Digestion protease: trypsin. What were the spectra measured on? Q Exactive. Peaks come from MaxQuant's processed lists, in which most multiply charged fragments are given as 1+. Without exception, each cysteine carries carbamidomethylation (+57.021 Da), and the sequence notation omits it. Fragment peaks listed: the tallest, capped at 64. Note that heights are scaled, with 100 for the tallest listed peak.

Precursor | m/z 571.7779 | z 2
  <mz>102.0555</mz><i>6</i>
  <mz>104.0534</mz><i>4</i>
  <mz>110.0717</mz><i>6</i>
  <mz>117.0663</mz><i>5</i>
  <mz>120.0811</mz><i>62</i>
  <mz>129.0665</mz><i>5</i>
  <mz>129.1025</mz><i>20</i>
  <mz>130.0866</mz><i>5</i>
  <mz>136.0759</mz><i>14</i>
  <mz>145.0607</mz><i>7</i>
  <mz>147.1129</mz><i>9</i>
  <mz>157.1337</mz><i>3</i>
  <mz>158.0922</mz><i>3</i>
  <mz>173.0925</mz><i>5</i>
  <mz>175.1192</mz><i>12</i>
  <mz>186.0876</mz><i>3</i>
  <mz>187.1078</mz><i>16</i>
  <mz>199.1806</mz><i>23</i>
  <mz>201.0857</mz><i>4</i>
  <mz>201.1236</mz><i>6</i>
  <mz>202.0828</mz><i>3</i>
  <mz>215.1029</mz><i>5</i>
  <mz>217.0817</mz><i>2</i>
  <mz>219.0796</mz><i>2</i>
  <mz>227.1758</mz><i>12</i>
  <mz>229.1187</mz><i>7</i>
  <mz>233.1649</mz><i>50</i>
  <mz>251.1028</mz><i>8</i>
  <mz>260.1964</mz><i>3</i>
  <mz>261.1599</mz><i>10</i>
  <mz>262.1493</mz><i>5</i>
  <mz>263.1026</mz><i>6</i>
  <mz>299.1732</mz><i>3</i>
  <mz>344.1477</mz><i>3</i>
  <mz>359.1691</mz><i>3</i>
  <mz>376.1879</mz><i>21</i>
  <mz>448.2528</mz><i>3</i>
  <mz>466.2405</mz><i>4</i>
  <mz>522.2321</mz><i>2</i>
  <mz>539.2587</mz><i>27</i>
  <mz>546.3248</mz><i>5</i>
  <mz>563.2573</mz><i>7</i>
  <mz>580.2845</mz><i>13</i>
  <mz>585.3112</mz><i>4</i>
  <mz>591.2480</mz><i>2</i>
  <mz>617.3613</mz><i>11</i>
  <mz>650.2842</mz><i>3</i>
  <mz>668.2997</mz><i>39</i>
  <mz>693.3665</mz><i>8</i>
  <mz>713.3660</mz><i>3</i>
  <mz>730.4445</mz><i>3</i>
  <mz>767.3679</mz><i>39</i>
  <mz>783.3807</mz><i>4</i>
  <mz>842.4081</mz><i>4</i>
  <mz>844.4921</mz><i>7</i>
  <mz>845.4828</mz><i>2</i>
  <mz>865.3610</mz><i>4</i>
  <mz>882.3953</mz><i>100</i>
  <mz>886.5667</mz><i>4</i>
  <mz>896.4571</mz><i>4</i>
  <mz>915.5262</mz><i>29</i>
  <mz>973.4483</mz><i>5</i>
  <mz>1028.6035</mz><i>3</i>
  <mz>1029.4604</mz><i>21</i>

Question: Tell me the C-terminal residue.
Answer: Arginine, R.

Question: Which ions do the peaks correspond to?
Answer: y(1) 175.1192, y(2) 262.1493, y(4) 539.2587, y(5) 668.2997, y(7) 882.3953, y(8) 1029.4604, b(2) 261.1599, b(3) 376.1879, b(6) 767.3679, y(1)-17 158.0922, y(3)-17 359.1691, y(4)-17 522.2321, y(5)-18 650.2842, y(7)-17 865.3610, a(2) 233.1649, parent-17^2 563.2573, internal DV-28 187.1078, internal VE-28 201.1236, internal NS 202.0828, internal DV 215.1029, internal VE 229.1187, internal FD 263.1026, internal DVE 344.1477, immonium E 102.0555, immonium F 120.0811, immonium Y 136.0759

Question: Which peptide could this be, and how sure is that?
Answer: LFDVEYNSR
Confidence: 99%